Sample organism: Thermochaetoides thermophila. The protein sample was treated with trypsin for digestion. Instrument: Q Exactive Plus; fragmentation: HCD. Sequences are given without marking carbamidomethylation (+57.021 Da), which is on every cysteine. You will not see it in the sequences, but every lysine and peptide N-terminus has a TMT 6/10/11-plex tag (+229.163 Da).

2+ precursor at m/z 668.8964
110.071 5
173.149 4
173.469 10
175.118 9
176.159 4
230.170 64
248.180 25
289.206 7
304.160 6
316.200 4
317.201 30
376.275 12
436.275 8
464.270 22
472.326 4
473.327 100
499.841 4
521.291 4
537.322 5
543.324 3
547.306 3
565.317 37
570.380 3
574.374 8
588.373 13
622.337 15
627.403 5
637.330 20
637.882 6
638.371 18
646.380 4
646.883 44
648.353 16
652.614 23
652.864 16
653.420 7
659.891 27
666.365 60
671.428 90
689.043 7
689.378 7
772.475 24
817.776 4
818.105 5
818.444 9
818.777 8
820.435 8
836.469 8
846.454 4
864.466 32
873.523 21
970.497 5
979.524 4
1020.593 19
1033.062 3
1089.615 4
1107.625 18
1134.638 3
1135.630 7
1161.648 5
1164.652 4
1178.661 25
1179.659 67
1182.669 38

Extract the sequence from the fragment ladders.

The neutral mass is 1335.778 Da for the 2+ precursor at m/z 668.8964.

y series | from C-terminus | start H2O + H+ (19.018):
y1 376.275: +357.257 = K(+229.16)
y2 473.327: +97.052 = P
y3 574.374: +101.047 = T
y4 671.428: +97.054 = P
y5 772.475: +101.047 = T
y6 873.523: +101.048 = T
y7 1020.593: +147.070 = F
Remaining mass between the last y ion and MH+: 316.19 = S with the terminal +229.16

b ladder, starting at 1.007 for a proton, read from the N-terminus:
b1 317.201: +316.194 = S with the terminal +229.16
b2 464.270: +147.069 = F
b3 565.317: +101.047 = T
b4 666.365: +101.048 = T
b6 864.466: +198.101 = a gap that fits P + T (order open)
Last b ion to whole peptide (MH+, less water): 454.31 = a gap that fits K(+229.16) + P (order open)

The matched sequence, SFTTPTPK, has a theoretical mass of 1335.780 Da.

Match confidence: 0.99
Fragment matches:
376.28 → y1
473.33 → y2
574.37 → y3
671.43 → y4
772.48 → y5
873.52 → y6
1020.59 → y7
317.20 → b1
464.27 → b2
565.32 → b3
666.37 → b4
864.47 → b6
653.42 → y4-H2O
547.31 → b3-H2O
648.35 → b4-H2O
846.45 → b6-H2O
289.21 → a1
436.28 → a2
537.32 → a3
638.37 → a4
836.47 → a6
659.89 → prec-H2O++
230.17 → whole tag